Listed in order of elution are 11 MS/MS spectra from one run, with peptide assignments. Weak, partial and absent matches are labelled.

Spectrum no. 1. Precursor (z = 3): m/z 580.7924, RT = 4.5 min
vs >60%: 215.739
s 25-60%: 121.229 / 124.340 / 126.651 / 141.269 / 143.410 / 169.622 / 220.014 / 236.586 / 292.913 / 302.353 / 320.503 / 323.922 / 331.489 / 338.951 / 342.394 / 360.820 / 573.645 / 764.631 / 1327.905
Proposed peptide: unknown

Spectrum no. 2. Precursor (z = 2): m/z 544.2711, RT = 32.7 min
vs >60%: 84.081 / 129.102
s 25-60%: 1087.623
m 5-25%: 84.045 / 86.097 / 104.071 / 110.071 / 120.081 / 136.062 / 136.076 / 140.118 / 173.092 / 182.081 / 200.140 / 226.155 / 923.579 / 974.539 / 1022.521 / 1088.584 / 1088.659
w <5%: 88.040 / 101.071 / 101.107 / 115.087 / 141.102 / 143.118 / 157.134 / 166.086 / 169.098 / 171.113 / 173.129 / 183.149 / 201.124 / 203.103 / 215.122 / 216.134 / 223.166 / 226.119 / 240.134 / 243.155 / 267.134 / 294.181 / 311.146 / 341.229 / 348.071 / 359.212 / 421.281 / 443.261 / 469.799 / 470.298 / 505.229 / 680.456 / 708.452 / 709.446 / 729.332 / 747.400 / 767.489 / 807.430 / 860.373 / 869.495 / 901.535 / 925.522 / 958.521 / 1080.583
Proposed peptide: no peptide assigned

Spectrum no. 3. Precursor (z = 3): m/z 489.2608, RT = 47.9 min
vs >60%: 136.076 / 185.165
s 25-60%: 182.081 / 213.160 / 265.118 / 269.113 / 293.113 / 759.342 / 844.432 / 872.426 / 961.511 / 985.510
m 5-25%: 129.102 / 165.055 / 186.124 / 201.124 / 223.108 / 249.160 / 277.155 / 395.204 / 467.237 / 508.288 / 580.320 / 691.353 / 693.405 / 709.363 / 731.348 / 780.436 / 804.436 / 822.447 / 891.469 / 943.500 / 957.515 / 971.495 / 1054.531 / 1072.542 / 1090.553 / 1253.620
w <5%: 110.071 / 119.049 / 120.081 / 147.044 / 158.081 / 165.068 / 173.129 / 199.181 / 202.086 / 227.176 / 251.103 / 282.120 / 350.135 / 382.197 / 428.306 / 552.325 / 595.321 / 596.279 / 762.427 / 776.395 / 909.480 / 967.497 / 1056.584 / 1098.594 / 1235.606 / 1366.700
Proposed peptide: VIYEGKSGHILSY, very high
Peaks accounted for: 182.081 (y1), 269.113 (y2), 382.197 (y3), 776.395 (y7), 961.511 (y9), 1090.553 (y10), 1253.620 (y11), 1366.700 (y12), 213.160 (b2), 971.495 (b9), 251.103 (y2-H2O), 943.500 (y9-H2O), 1072.542 (y10-H2O), 1235.606 (y11-H2O), 185.165 (a2), 173.129 (internal-LS-CO), 186.124 (internal-GK), 199.181 (internal-IL-CO), 201.124 (internal-LS), 227.176 (internal-IL), 249.160 (internal-IY-CO), 265.118 (internal-YE-CO), 277.155 (internal-IY), 282.120 (internal-SGH), 293.113 (internal-YE), 350.135 (internal-YEG), 395.204 (internal-SGHI), 110.071 (imm H), 136.076 (imm Y)

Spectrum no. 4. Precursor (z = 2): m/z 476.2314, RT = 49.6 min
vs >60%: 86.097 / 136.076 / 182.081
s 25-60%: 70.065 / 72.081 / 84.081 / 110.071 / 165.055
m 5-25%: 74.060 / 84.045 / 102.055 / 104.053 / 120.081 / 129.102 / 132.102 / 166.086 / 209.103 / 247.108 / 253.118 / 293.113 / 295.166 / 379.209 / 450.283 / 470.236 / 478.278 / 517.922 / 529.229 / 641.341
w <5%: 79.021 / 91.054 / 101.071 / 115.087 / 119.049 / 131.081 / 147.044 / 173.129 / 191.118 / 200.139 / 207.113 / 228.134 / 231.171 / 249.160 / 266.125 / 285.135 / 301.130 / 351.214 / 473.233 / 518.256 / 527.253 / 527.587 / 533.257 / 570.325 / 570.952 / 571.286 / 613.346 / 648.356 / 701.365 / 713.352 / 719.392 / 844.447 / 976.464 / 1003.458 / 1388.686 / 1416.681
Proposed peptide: HAGLVYEY, high
Peaks accounted for: 182.081 (y1), 209.103 (b2), 266.125 (b3), 379.209 (b4), 478.278 (b5), 641.341 (b6), 293.113 (y2-H2O), 351.214 (a4), 450.283 (a5), 613.346 (a6), 72.081 (imm V), 84.045 (imm E-H2O), 86.097 (imm L/I), 102.055 (imm E), 110.071 (imm H), 136.076 (imm Y)

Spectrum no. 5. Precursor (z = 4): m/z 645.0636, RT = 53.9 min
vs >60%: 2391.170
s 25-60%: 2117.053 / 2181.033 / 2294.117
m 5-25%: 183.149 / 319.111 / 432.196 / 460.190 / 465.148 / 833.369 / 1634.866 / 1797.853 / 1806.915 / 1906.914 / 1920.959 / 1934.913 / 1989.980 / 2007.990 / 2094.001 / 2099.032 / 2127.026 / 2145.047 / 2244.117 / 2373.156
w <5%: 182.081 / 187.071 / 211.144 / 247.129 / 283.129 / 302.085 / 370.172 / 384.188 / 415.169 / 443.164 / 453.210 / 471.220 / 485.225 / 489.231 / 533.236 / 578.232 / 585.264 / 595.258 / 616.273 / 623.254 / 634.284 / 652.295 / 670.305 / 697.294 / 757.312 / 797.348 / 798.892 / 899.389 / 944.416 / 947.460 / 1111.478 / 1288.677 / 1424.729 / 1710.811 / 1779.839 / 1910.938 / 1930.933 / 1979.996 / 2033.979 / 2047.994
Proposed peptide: GEPLSYTRFSLARQVDGDNSHVE, high
Peaks accounted for: 247.129 (y2), 384.188 (y3), 471.220 (y4), 585.264 (y5), 757.312 (y7), 1930.933 (y17), 2094.001 (y18), 2181.033 (y19), 2294.117 (y20), 2391.170 (y21), 187.071 (b2), 453.210 (y4-H2O), 2373.156 (y21-H2O), 183.149 (internal-PL-CO), 211.144 (internal-PL)

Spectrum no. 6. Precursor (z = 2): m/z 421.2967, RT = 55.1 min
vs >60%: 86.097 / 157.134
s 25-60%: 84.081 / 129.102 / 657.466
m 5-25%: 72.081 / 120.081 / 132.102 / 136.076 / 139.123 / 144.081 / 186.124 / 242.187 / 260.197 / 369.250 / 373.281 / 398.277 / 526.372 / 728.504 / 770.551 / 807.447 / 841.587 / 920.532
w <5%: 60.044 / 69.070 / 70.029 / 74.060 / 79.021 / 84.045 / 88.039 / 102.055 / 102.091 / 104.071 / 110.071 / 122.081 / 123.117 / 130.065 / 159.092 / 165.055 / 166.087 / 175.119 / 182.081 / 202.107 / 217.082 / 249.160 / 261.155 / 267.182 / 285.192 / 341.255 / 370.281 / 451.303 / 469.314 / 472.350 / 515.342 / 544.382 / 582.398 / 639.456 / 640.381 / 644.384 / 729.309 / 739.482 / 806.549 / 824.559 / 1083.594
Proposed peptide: AIGKVLKL, very high
Peaks accounted for: 132.102 (y1), 260.197 (y2), 373.281 (y3), 472.350 (y4), 657.466 (y6), 770.551 (y7), 469.314 (b5), 582.398 (b6), 242.187 (y2-H2O), 451.303 (b5-H2O), 157.134 (a2), 841.587 (precursor), 186.124 (internal-GK), 285.192 (internal-GKV), 341.255 (internal-KVL), 398.277 (internal-IGKV), 72.081 (imm V), 84.081 (imm K-NH3), 86.097 (imm L/I)

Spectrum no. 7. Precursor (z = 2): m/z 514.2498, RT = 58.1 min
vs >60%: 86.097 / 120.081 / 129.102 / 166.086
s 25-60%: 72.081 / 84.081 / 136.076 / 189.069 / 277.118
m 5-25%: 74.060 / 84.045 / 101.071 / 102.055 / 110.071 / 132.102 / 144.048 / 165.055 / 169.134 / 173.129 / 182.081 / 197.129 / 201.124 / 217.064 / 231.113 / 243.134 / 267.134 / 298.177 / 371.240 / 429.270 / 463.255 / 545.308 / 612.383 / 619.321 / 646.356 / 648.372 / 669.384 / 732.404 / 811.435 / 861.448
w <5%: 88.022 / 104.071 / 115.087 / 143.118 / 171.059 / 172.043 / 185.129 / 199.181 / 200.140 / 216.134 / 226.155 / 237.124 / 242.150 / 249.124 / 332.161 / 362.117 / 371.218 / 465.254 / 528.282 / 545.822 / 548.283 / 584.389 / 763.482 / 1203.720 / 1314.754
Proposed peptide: unknown

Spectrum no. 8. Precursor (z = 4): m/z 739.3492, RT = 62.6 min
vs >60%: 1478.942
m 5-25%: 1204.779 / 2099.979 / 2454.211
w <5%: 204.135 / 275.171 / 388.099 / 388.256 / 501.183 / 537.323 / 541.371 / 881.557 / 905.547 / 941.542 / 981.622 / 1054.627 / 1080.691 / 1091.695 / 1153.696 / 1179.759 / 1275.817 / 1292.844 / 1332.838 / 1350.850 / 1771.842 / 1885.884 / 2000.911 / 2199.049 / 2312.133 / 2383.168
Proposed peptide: none found
Some peaks fit a peptide that may have been co-isolated: SVIVVLRNPLIAGK, 2+, precursor 739.97. Ions: 204.135 (y2), 275.171 (y3), 388.256 (y4), 881.557 (b8), 981.622 (y9), 1080.691 (y10), 1091.695 (b10), 1179.759 (y11), 1204.779 (b11), 1275.817 (b12), 1292.844 (y12), 1332.838 (b13)

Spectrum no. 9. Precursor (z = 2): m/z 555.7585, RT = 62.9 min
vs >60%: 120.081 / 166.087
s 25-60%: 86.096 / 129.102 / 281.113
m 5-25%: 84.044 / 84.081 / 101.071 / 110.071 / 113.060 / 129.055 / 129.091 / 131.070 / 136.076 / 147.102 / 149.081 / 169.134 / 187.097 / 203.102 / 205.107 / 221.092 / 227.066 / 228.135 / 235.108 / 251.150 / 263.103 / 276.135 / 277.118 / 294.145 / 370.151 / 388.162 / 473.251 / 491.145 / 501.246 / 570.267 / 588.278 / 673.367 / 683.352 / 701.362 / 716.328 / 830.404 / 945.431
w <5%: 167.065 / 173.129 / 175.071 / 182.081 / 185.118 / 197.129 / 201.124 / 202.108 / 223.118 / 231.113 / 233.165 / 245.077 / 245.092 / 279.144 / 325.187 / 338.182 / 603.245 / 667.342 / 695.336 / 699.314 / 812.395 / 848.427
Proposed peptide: YSHLSLEDF, high
Peaks accounted for: 166.087 (y1), 281.113 (y2), 388.162 (b3), 501.246 (b4), 588.278 (b5), 701.362 (b6), 830.404 (b7), 945.431 (b8), 263.103 (y2-H2O), 370.151 (b3-H2O), 570.267 (b5-H2O), 683.352 (b6-H2O), 812.395 (b7-H2O), 473.251 (a4), 673.367 (a6), 173.129 (internal-LS-CO), 201.124 (internal-LS), 227.066 (internal-ED-H2O), 245.077 (internal-ED), 251.150 (internal-HL), 338.182 (internal-SHL), 84.044 (imm E-H2O), 86.096 (imm L/I), 110.071 (imm H), 120.081 (imm F), 136.076 (imm Y)

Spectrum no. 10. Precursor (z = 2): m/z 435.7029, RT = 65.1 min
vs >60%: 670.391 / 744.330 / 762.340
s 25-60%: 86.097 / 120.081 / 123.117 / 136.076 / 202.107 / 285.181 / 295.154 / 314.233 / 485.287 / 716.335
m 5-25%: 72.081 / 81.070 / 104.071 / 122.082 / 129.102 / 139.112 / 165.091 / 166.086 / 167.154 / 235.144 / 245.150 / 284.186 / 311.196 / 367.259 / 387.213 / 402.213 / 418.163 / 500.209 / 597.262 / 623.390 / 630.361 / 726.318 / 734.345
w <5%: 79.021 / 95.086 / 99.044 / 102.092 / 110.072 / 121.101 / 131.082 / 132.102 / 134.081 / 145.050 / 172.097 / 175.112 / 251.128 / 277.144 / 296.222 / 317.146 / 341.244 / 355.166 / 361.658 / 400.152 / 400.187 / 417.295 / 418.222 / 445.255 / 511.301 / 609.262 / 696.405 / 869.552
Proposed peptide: none found

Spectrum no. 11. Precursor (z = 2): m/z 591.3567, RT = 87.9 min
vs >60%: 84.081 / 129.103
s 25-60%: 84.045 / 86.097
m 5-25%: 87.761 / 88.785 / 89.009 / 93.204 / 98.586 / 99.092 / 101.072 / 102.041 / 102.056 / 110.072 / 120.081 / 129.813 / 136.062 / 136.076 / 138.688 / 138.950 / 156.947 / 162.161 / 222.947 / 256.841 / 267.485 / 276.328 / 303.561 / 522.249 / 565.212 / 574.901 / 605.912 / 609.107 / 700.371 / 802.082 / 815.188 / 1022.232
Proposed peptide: no peptide assigned

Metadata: Species in the dataset: Homo sapiens and Human immunodeficiency virus 1. Experimental condition: strain: CD4.221-C*12:02; material: B lymphoblastoid cells; treatment: HIV-1 NL4-3 PolV472A infection; genotype: virus Pol V472A mutant; time: 3 days post infection; extract: HLA class I peptides (W6/32 immunoprecipitation); fraction: even fraction pool. There was no protease digestion in this experiment. Spectrometer: Q Exactive HF.